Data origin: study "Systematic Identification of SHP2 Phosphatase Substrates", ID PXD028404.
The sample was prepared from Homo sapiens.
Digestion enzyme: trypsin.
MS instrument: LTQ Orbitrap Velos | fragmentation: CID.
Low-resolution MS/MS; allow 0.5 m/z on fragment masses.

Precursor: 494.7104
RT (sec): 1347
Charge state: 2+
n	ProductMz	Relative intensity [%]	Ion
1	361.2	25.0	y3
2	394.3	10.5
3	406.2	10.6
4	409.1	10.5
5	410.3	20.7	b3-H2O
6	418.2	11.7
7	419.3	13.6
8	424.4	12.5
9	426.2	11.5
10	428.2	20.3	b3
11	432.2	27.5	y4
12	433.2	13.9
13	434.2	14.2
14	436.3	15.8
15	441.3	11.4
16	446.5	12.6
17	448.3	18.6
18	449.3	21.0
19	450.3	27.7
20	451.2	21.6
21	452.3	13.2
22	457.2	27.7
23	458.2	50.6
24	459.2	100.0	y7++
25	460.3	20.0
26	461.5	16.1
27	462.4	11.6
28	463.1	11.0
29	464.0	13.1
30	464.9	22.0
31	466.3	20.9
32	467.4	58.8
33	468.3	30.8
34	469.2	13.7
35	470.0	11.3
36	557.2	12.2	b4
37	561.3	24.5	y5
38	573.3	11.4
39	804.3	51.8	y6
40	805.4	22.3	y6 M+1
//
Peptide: ALY[+79.9663]EAGER (confidence 0.99)
Elemental formula: C39H62N11O17P; Calculated monoisotopic mass: 987.4063 Da; Mass error: -0.0 ppm; Intensity explained: 35%; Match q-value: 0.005; Protein match: Annexin A1 (ANXA1, P04083); Protein positions: 205-212; Taxon: Homo sapiens; Measured neutral mass: 987.406 Da